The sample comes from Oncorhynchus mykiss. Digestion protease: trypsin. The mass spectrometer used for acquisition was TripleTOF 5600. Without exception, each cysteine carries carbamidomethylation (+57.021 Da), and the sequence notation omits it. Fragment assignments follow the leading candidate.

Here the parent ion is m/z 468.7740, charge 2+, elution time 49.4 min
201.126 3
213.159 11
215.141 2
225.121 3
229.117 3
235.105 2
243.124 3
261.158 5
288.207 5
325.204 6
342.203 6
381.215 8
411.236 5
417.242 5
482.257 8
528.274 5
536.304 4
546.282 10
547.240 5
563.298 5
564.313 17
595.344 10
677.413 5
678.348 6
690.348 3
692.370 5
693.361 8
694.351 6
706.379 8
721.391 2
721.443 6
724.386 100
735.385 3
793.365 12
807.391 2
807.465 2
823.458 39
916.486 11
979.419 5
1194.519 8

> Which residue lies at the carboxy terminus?
That is lysine (K).

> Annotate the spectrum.
381.215: y3+ +SFK; 482.257: y4+ +T; 595.344: y5+ +L; 724.386: y6+ +E; 823.458: y7+ +V; 213.159: b2+ +IV; 342.203: b3+ +E; 706.379: y6-H2O+; 215.141: internal LT; 229.117: internal VE

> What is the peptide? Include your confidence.
1. IVELTSFK: 0.99

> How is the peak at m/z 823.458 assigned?
The peak at m/z 823.458 comes from y7+, that is, the last 7 residues (VELTSFK), charge 1+.

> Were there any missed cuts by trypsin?
Zero missed sites.

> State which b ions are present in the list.
b2 and b3.

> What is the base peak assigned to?
Peak m/z 724.386 -> y6+: the last 6 residues (ELTSFK), charge 1+.